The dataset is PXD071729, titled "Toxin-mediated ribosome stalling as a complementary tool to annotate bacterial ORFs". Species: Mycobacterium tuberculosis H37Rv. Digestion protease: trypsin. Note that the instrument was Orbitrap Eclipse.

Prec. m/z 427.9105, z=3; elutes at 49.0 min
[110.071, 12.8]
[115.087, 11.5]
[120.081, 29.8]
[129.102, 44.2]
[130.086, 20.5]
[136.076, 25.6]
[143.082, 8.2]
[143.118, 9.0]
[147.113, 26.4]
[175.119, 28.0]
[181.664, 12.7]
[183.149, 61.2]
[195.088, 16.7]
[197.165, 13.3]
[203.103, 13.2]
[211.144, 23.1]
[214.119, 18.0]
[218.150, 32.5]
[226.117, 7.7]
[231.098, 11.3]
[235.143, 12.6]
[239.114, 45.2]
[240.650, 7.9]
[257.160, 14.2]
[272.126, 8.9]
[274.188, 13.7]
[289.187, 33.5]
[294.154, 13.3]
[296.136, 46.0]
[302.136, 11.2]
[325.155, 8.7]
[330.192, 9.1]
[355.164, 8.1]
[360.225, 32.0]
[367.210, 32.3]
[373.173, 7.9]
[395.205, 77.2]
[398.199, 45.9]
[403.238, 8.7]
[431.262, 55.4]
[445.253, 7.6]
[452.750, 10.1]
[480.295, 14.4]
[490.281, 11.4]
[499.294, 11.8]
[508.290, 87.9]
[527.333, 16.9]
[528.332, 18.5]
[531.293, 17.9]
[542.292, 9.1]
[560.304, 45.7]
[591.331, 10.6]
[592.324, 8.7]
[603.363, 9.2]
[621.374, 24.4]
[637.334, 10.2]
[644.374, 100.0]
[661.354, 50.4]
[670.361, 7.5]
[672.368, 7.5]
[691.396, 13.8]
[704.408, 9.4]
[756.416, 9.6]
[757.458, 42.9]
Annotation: 110.071 (Imm-H) | 115.087 (AA-CO internal) | 129.102 (y1-H2O) | 130.086 (y1-NH3) | 143.082 (AA internal) | 147.113 (y1) | 195.088 (HG internal) | 203.103 (TE-CO internal) | 214.119 (AAA internal) | 218.150 (y2) | 231.098 (TE internal) | 239.114 (b2) | 272.126 (EAA internal) | 289.187 (y3) | 294.154 (HGV internal) | 296.136 (b3) | 302.136 (TEA internal) | 360.225 (y4) | 367.210 (a4) | 373.173 (TEAA internal) | 395.205 (b4) | 431.262 (y5) | 452.750 (b9-H2O 2+) | 480.295 (a5) | 490.281 (b5-H2O) | 508.290 (b5) | 542.292 (y6-H2O) | 560.304 (y6) | 603.363 (b6-H2O) | 621.374 (b6) | 661.354 (y7) | 704.408 (b7-H2O)
Peptide: THGVILTEAAAAK (0.99)
Mass error: +0.6 ppm; Intensity explained: 58%; From protein: Protein Rv2204c (Rv2204c, P9WMN5); Taxon: Mycobacterium tuberculosis; Observed mass: 1280.710 Da